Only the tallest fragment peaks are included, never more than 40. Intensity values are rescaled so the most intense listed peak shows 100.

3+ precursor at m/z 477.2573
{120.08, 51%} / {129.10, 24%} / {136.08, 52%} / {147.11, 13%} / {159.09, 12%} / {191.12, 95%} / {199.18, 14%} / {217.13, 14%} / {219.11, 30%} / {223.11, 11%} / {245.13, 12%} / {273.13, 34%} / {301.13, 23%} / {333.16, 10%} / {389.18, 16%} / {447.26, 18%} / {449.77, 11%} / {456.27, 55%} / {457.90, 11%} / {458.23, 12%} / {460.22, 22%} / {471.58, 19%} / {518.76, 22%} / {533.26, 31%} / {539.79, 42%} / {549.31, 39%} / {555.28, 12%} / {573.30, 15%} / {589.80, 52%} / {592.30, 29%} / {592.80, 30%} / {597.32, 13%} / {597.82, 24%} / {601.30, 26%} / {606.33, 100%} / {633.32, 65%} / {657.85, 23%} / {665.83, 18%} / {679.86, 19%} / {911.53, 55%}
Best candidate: AFNWPSTLTKHK
Conf.: 90%
Close rivals: none in contention
PTMs: none; Elemental formula: C67H100N18O17; Calculated monoisotopic mass: 1428.7514 Da; Bond coverage: 5 of 11; Neutral mass: 1428.750 Da; Stretches of unproven order: P5-H11
Assignments: y10 2+ at 606.33 | a2 at 191.12 | b11-H2O 2+ at 633.32 | y8 at 911.53 | y8 2+ at 456.27 | imm F at 120.08 | y9 2+ at 549.31 | int. NW-CO at 273.13 | b2 at 219.11 | y1-H2O at 129.10 | y10-NH3 2+ at 597.82 | int. NW at 301.13 | prec-NH3 3+ at 471.58 | y11 2+ at 679.86 | y8-H2O 2+ at 447.26 | y1 at 147.11 | y10-H2O 2+ at 597.32 | imm W at 159.09 | b3 at 333.16

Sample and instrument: Experimental condition: run type: standard. Fragmentation | HCD. Source: synthetic peptides.